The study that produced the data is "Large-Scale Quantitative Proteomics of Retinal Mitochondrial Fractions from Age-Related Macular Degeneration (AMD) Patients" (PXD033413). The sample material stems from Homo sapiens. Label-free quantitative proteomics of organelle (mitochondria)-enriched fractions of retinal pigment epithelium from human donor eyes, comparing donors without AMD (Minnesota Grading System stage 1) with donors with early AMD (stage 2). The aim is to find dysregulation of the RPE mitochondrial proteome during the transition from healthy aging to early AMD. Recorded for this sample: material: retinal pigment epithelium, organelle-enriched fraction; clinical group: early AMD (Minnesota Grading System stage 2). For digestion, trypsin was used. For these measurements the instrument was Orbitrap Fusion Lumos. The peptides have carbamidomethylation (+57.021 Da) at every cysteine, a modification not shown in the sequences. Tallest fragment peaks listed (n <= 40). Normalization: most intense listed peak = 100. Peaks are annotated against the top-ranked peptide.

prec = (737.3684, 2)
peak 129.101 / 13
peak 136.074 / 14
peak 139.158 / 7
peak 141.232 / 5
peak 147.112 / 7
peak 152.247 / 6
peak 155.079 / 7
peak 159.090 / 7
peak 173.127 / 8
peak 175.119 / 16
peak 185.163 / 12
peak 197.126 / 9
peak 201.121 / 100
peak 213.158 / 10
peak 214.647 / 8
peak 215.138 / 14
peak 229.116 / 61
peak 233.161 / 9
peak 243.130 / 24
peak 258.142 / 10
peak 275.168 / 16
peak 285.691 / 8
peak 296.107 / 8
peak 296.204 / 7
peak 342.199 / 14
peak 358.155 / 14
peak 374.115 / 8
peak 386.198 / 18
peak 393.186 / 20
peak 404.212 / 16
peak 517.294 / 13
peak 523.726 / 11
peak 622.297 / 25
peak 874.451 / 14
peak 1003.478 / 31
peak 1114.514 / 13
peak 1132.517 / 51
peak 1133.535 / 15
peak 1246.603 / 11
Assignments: 129.10 [y1-H2O+] | 147.11 [y1+] | 201.12 [a2+] | 215.14 [int LE-CO] | 229.12 [b2+] | 243.13 [int LE] | 258.14 [y2-NH3+] | 275.17 [y2+] | 342.20 [b3+] | 374.12 [int EED] | 386.20 [y3-H2O+] | 404.21 [y3+] | 517.29 [y4+] | 874.45 [y7+] | 1003.48 [y8+] | 1114.51 [y9-H2O+] | 1132.52 [y9+]
Peptide: DLLEEDELLEQK
Estimated confidence: 99%
Also possible: nothing close
Modified residues: none
Calculated mass: 1472.7246 Da
Explained intensity: 64%
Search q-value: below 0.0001
Protein: Tyrosine-protein phosphatase non-receptor type 23 (PTPN23, Q9H3S7)
Observed mass: 1472.722 Da